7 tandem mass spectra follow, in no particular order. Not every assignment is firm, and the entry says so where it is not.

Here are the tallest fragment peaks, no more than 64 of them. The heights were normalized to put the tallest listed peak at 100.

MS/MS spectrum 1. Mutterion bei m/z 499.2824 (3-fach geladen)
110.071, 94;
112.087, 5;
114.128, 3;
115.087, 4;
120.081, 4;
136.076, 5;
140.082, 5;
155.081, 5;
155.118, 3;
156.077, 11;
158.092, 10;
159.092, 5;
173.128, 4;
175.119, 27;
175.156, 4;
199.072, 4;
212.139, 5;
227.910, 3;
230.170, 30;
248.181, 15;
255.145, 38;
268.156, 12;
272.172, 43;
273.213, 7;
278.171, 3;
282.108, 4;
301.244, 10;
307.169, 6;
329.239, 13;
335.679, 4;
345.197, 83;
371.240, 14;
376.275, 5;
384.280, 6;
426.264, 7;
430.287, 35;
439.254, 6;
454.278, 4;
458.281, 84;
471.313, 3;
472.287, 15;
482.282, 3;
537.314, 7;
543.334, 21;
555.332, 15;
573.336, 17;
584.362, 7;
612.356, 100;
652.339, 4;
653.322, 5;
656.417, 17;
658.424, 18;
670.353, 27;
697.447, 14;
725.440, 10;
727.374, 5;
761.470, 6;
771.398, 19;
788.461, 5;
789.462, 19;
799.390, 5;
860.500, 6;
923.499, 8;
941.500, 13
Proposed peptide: (tmt)-DIPGLTD(-h2o)TTVPR (0.85)
Protein: Small ribosomal subunit protein eS6 (RPS6, P62753)
Order not shown by the fragments: none
Annotated peaks:
110.071, 94 <?>;
112.087, 5 <Imm-R-NH3>;
114.128, 3 <?>;
115.087, 4 <?>;
120.081, 4 <?>;
136.076, 5 <?>;
140.082, 5 <?>;
155.081, 5 <int. PG>;
155.118, 3 <?>;
156.077, 11 <?>;
158.092, 10 <y1-NH3>;
159.092, 5 <?>;
173.128, 4 <?>;
175.119, 27 <y1>;
175.156, 4 <?>;
199.072, 4 <int. TD(-h2o)>;
212.139, 5 <?>;
227.910, 3 <?>;
230.170, 30 <whole tag>;
248.181, 15 <?>;
255.145, 38 <y2-NH3>;
268.156, 12 <?>;
272.172, 43 <y2>;
273.213, 7 <?>;
278.171, 3 <?>;
282.108, 4 <?>;
301.244, 10 <?>;
307.169, 6 <?>;
329.239, 13 <?>;
335.679, 4 <y6 2+>;
345.197, 83 <b1>;
371.240, 14 <y3>;
376.275, 5 <?>;
384.280, 6 <?>;
426.264, 7 <?>;
430.287, 35 <a2>;
439.254, 6 <?>;
454.278, 4 <y4-H2O>;
458.281, 84 <b2>;
471.313, 3 <?>;
472.287, 15 <y4>;
482.282, 3 <?>;
537.314, 7 <?>;
543.334, 21 <?>;
555.332, 15 <b3>;
573.336, 17 <y5>;
584.362, 7 <a4>;
612.356, 100 <b4>;
652.339, 4 <y6-H2O>;
653.322, 5 <y6-NH3>;
656.417, 17 <?>;
658.424, 18 <?>;
670.353, 27 <y6>;
697.447, 14 <a5>;
725.440, 10 <b5>;
727.374, 5 <?>;
761.470, 6 <?>;
771.398, 19 <y7>;
788.461, 5 <?>;
789.462, 19 <?>;
799.390, 5 <?>;
860.500, 6 <?>;
923.499, 8 <b7>;
941.500, 13 <y9>

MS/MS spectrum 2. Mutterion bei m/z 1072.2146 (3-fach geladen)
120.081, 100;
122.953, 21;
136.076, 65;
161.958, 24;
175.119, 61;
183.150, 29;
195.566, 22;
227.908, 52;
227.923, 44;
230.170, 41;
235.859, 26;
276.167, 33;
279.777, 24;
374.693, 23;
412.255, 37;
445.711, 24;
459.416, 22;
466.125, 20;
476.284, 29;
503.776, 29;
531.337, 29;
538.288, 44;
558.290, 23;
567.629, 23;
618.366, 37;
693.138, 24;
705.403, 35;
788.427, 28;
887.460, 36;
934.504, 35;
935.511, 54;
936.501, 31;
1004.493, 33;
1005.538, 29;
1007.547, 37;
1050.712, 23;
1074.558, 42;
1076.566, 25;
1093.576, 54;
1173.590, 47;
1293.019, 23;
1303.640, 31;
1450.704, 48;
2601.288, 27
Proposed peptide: (tmt)-TLSSSTQASIEIDSLYEGVDFYTSITR with an M+2 precursor (0.90)
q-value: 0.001
Protein: Heat shock-related 70 kDa protein 2 (HSPA2, P54652)
Order not shown by the fragments: T1-S3, T6-Q7, S9-I10, E11-L15, Y16-D20, F21-T23, S24-I25
Annotated peaks:
120.081, 100 <Imm-F>;
122.953, 21 <?>;
136.076, 65 <Imm-Y>;
161.958, 24 <?>;
175.119, 61 <y1>;
183.150, 29 <?>;
195.566, 22 <?>;
227.908, 52 <?>;
227.923, 44 <?>;
230.170, 41 <whole tag>;
235.859, 26 <?>;
276.167, 33 <y2>;
279.777, 24 <?>;
374.693, 23 <?>;
412.255, 37 <?>;
445.711, 24 <?>;
459.416, 22 <?>;
466.125, 20 <?>;
476.284, 29 <y4>;
503.776, 29 <?>;
531.337, 29 <b3>;
538.288, 44 <?>;
558.290, 23 <?>;
567.629, 23 <?>;
618.366, 37 <b4>;
693.138, 24 <?>;
705.403, 35 <b5>;
788.427, 28 <b6-H2O>;
887.460, 36 <y7>;
934.504, 35 <b7>;
935.511, 54 <b7 M+1>;
936.501, 31 <?>;
1004.493, 33 <y17 2+>;
1005.538, 29 <b8>;
1007.547, 37 <?>;
1050.712, 23 <?>;
1074.558, 42 <b9-H2O>;
1076.566, 25 <?>;
1093.576, 54 <?>;
1173.590, 47 <?>;
1293.019, 23 <?>;
1303.640, 31 <?>;
1450.704, 48 <y12>;
2601.288, 27 <?>

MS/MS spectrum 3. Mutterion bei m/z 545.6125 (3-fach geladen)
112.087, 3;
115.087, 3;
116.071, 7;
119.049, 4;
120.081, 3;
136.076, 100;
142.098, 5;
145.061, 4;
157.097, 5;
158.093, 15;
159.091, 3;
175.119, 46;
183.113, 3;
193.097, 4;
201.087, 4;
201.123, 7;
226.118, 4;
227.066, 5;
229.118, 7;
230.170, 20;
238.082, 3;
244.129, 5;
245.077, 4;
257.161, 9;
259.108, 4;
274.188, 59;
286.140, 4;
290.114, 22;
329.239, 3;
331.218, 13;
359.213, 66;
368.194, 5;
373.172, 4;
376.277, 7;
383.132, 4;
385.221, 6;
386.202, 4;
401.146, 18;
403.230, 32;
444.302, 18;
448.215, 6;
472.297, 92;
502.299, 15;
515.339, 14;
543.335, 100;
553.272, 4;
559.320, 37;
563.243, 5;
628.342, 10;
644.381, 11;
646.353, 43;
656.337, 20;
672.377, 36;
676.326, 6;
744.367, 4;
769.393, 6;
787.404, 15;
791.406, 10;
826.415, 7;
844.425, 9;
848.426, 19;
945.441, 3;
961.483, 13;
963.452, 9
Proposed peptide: (tmt)-ELAEDGYS(-h2o)GVEVR (0.30)
Annotated peaks:
112.087, 3 <Imm-R-NH3>;
115.087, 3 <?>;
116.071, 7 <?>;
119.049, 4 <?>;
120.081, 3 <?>;
136.076, 100 <Imm-Y>;
142.098, 5 <?>;
145.061, 4 <?>;
157.097, 5 <int. GV>;
158.093, 15 <y1-NH3>;
159.091, 3 <?>;
175.119, 46 <y1>;
183.113, 3 <?>;
193.097, 4 <?>;
201.087, 4 <int. AE>;
201.123, 7 <int. VE-CO>;
226.118, 4 <int. S(-h2o)GV>;
227.066, 5 <int. ED-H2O>;
229.118, 7 <int. VE>;
230.170, 20 <whole tag>;
238.082, 3 <?>;
244.129, 5 <?>;
245.077, 4 <int. ED>;
257.161, 9 <y2-NH3>;
259.108, 4 <?>;
274.188, 59 <y2>;
286.140, 4 <int. GVE>;
290.114, 22 <int. GYS(-h2o)>;
329.239, 3 <?>;
331.218, 13 <a1>;
359.213, 66 <b1>;
368.194, 5 <?>;
373.172, 4 <?>;
376.277, 7 <?>;
383.132, 4 <?>;
385.221, 6 <y3-H2O>;
386.202, 4 <y3-NH3>;
401.146, 18 <?>;
403.230, 32 <y3>;
444.302, 18 <a2>;
448.215, 6 <?>;
472.297, 92 <b2>;
502.299, 15 <y4>;
515.339, 14 <a3>;
543.335, 100 <b3>;
553.272, 4 <?>;
559.320, 37 <y5>;
563.243, 5 <?>;
628.342, 10 <y6>;
644.381, 11 <a4>;
646.353, 43 <?>;
656.337, 20 <?>;
672.377, 36 <b4>;
676.326, 6 <?>;
744.367, 4 <?>;
769.393, 6 <b5-H2O>;
787.404, 15 <b5>;
791.406, 10 <y7>;
826.415, 7 <b6-H2O>;
844.425, 9 <b6>;
848.426, 19 <y8>;
945.441, 3 <y9-H2O>;
961.483, 13 <?>;
963.452, 9 <y9>

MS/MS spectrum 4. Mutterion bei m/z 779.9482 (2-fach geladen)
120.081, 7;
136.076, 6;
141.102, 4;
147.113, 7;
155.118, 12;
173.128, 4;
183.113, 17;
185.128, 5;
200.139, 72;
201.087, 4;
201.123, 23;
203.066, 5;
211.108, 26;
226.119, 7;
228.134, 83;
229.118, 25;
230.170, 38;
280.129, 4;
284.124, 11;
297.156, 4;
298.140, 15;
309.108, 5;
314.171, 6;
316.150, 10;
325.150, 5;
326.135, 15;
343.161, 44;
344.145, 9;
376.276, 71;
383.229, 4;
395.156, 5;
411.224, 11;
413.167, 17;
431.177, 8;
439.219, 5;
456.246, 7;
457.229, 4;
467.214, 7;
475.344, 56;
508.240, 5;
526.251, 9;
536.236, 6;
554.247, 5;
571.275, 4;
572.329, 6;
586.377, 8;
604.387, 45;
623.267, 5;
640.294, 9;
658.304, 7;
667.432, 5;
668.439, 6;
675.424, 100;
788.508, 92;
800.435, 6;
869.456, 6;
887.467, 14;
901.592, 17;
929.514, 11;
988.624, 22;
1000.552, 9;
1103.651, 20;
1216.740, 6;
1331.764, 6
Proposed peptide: NLDLDSIIAEVK(tmt) (0.99)
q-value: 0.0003
Order not shown by the fragments: N1-L2
Annotated peaks:
120.081, 7 <?>;
136.076, 6 <?>;
141.102, 4 <?>;
147.113, 7 <?>;
155.118, 12 <?>;
173.128, 4 <int. SI-CO>;
183.113, 17 <int. SI-H2O>;
185.128, 5 <int. IA>;
200.139, 72 <a2>;
201.087, 4 <int. AE>;
201.123, 23 <int. SI>;
203.066, 5 <int. DS>;
211.108, 26 <b2-NH3>;
226.119, 7 <?>;
228.134, 83 <b2>;
229.118, 25 <int. LD>;
230.170, 38 <whole tag>;
280.129, 4 <?>;
284.124, 11 <?>;
297.156, 4 <?>;
298.140, 15 <int. LDS-H2O>;
309.108, 5 <?>;
314.171, 6 <int. IAE>;
316.150, 10 <int. LDS>;
325.150, 5 <b3-H2O>;
326.135, 15 <b3-NH3>;
343.161, 44 <b3>;
344.145, 9 <int. DLD>;
376.276, 71 <y1>;
383.229, 4 <?>;
395.156, 5 <?>;
411.224, 11 <?>;
413.167, 17 <?>;
431.177, 8 <int. DLDS>;
439.219, 5 <b4-NH3>;
456.246, 7 <b4>;
457.229, 4 <int. LDLD>;
467.214, 7 <?>;
475.344, 56 <y2>;
508.240, 5 <?>;
526.251, 9 <?>;
536.236, 6 <?>;
554.247, 5 <b5-NH3>;
571.275, 4 <b5>;
572.329, 6 <?>;
586.377, 8 <y3-H2O>;
604.387, 45 <y3>;
623.267, 5 <?>;
640.294, 9 <b6-H2O>;
658.304, 7 <b6>;
667.432, 5 <?>;
668.439, 6 <?>;
675.424, 100 <y4>;
788.508, 92 <y5>;
800.435, 6 <?>;
869.456, 6 <?>;
887.467, 14 <?>;
901.592, 17 <y6>;
929.514, 11 <?>;
988.624, 22 <y7>;
1000.552, 9 <?>;
1103.651, 20 <y8>;
1216.740, 6 <y9>;
1331.764, 6 <y10>

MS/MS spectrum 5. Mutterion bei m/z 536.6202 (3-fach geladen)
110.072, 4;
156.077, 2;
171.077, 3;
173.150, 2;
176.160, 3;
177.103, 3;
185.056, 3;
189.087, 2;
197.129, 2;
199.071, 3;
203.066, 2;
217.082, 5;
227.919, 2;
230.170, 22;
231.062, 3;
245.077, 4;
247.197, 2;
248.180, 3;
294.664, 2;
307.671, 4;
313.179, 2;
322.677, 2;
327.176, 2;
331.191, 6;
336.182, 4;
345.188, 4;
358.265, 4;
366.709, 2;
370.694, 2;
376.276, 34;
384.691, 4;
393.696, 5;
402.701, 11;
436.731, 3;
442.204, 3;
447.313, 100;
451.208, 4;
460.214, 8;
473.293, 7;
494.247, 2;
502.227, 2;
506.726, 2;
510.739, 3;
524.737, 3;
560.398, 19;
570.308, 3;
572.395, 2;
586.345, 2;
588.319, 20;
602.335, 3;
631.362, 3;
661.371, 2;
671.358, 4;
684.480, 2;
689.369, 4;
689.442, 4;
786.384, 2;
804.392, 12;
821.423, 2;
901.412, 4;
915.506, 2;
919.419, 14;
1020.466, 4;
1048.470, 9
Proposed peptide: K(tmt)DDTDDEIAK(tmt) (0.50); (tmt)-KDDTDDEIAK(tmt) (0.45)
The fragments leave the site open.
Protein: Calnexin (CANX, P27824)
Annotated peaks for the leading candidate:
110.072, 4 <?>;
156.077, 2 <?>;
171.077, 3 <?>;
173.150, 2 <?>;
176.160, 3 <?>;
177.103, 3 <?>;
185.056, 3 <?>;
189.087, 2 <int. DT-CO>;
197.129, 2 <?>;
199.071, 3 <int. DT-H2O>;
203.066, 2 <int. DD-CO>;
217.082, 5 <int. DT>;
227.919, 2 <?>;
230.170, 22 <whole tag>;
231.062, 3 <int. DD>;
245.077, 4 <int. DE>;
247.197, 2 <?>;
248.180, 3 <?>;
294.664, 2 <b3 2+>;
307.671, 4 <?>;
313.179, 2 <?>;
322.677, 2 <?>;
327.176, 2 <?>;
331.191, 6 <?>;
336.182, 4 <b4-H2O 2+>;
345.188, 4 <b4 2+>;
358.265, 4 <y1-H2O>;
366.709, 2 <?>;
370.694, 2 <?>;
376.276, 34 <y1>;
384.691, 4 <?>;
393.696, 5 <b5-H2O 2+>;
402.701, 11 <b5 2+>;
436.731, 3 <?>;
442.204, 3 <?>;
447.313, 100 <y2>;
451.208, 4 <b6-H2O 2+>;
460.214, 8 <b6 2+>;
473.293, 7 <b2>;
494.247, 2 <?>;
502.227, 2 <?>;
506.726, 2 <?>;
510.739, 3 <?>;
524.737, 3 <b7 2+>;
560.398, 19 <y3>;
570.308, 3 <b3-H2O>;
572.395, 2 <?>;
586.345, 2 <?>;
588.319, 20 <b3>;
602.335, 3 <?>;
631.362, 3 <?>;
661.371, 2 <a4>;
671.358, 4 <b4-H2O>;
684.480, 2 <?>;
689.369, 4 <b4>;
689.442, 4 <y4>;
786.384, 2 <b5-H2O>;
804.392, 12 <b5>;
821.423, 2 <?>;
901.412, 4 <b6-H2O>;
915.506, 2 <?>;
919.419, 14 <b6>;
1020.466, 4 <a7>;
1048.470, 9 <b7>

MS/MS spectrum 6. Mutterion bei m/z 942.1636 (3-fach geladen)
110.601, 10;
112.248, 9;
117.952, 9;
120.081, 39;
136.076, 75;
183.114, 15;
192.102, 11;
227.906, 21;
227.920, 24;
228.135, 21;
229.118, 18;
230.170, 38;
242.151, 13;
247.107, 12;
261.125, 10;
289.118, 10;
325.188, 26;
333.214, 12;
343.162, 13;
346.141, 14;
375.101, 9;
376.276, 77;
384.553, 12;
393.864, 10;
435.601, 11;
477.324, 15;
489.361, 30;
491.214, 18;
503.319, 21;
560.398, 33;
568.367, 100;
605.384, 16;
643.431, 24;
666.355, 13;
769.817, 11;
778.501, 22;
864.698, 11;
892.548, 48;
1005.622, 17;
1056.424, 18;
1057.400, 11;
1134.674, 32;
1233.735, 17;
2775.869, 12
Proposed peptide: (tmt)-LGPAPLNLEVPTYEFTSDDM(ox)VIVG with an M+2 precursor (0.80)
Annotated peaks:
110.601, 10 <?>;
112.248, 9 <?>;
117.952, 9 <?>;
120.081, 39 <Imm-F>;
136.076, 75 <Imm-Y>;
183.114, 15 <?>;
192.102, 11 <?>;
227.906, 21 <?>;
227.920, 24 <?>;
228.135, 21 <?>;
229.118, 18 <?>;
230.170, 38 <whole tag>;
242.151, 13 <?>;
247.107, 12 <?>;
261.125, 10 <?>;
289.118, 10 <?>;
325.188, 26 <int. PLN>;
333.214, 12 <?>;
343.162, 13 <?>;
346.141, 14 <?>;
375.101, 9 <?>;
376.276, 77 <?>;
384.553, 12 <?>;
393.864, 10 <?>;
435.601, 11 <?>;
477.324, 15 <?>;
489.361, 30 <?>;
491.214, 18 <int. PTYE>;
503.319, 21 <?>;
560.398, 33 <?>;
568.367, 100 <b4>;
605.384, 16 <?>;
643.431, 24 <?>;
666.355, 13 <?>;
769.817, 11 <?>;
778.501, 22 <b6>;
864.698, 11 <?>;
892.548, 48 <b7>;
1005.622, 17 <b8>;
1056.424, 18 <?>;
1057.400, 11 <?>;
1134.674, 32 <b9>;
1233.735, 17 <b10>;
2775.869, 12 <?>

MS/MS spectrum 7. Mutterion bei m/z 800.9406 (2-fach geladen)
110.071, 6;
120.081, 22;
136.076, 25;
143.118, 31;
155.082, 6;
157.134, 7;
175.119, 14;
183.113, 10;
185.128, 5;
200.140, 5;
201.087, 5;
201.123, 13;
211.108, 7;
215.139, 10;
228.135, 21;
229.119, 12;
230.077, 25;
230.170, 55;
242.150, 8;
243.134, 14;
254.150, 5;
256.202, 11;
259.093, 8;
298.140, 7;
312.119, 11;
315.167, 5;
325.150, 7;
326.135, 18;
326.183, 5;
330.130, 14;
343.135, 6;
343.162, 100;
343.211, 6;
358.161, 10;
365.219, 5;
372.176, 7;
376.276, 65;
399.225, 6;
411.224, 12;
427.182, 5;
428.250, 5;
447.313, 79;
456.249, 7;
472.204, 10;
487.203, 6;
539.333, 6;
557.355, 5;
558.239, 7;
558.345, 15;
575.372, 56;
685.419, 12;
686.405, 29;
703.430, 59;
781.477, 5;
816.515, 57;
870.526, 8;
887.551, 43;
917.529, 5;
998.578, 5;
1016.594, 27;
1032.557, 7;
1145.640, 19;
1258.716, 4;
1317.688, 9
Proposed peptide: LNDLEEALQQAK(tmt) (0.99)
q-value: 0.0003
Protein: Keratin, type II cytoskeletal 2 epidermal (KRT2, P35908)
Order not shown by the fragments: L1-N2
Annotated peaks:
110.071, 6 <?>;
120.081, 22 <?>;
136.076, 25 <?>;
143.118, 31 <?>;
155.082, 6 <?>;
157.134, 7 <int. AL-CO>;
175.119, 14 <?>;
183.113, 10 <?>;
185.128, 5 <int. AL>;
200.140, 5 <a2>;
201.087, 5 <int. EA>;
201.123, 13 <int. DL-CO>;
211.108, 7 <b2-NH3>;
215.139, 10 <int. LE-CO>;
228.135, 21 <b2>;
229.119, 12 <int. DL>;
230.077, 25 <int. ND>;
230.170, 55 <whole tag>;
242.150, 8 <int. LQ>;
243.134, 14 <int. LE>;
254.150, 5 <?>;
256.202, 11 <?>;
259.093, 8 <int. EE>;
298.140, 7 <?>;
312.119, 11 <int. EEA-H2O>;
315.167, 5 <a3>;
325.150, 7 <b3-H2O>;
326.135, 18 <b3-NH3>;
326.183, 5 <?>;
330.130, 14 <int. EEA>;
343.135, 6 <?>;
343.162, 100 <b3>;
343.211, 6 <?>;
358.161, 10 <int. DLE>;
365.219, 5 <?>;
372.176, 7 <int. LEE>;
376.276, 65 <y1>;
399.225, 6 <?>;
411.224, 12 <?>;
427.182, 5 <?>;
428.250, 5 <a4>;
447.313, 79 <y2>;
456.249, 7 <b4>;
472.204, 10 <int. NDLE>;
487.203, 6 <int. DLEE>;
539.333, 6 <?>;
557.355, 5 <?>;
558.239, 7 <?>;
558.345, 15 <y3-NH3>;
575.372, 56 <y3>;
685.419, 12 <y4-H2O>;
686.405, 29 <y4-NH3>;
703.430, 59 <y4>;
781.477, 5 <?>;
816.515, 57 <y5>;
870.526, 8 <y6-NH3>;
887.551, 43 <y6>;
917.529, 5 <?>;
998.578, 5 <y7-H2O>;
1016.594, 27 <y7>;
1032.557, 7 <?>;
1145.640, 19 <y8>;
1258.716, 4 <y9>;
1317.688, 9 <?>

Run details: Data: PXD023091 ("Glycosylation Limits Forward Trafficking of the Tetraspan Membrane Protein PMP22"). Source species: Homo sapiens. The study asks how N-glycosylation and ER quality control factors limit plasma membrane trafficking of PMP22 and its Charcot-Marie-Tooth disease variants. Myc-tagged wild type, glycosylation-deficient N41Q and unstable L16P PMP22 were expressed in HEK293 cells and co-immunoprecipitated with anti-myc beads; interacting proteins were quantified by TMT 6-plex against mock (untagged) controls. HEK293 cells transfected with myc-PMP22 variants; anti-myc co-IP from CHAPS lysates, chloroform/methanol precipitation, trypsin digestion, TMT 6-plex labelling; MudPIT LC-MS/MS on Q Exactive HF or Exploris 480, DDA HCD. Experimental condition: strain: HEK293; material: cell lysate; treatment: anti-myc co-immunoprecipitation (PMP22 bait); extract: anti-myc immunoprecipitate; method: TMT 6-plex, MudPIT LC-MS/MS. Digestion was done with trypsin. Fragmentation was carried out by HCD.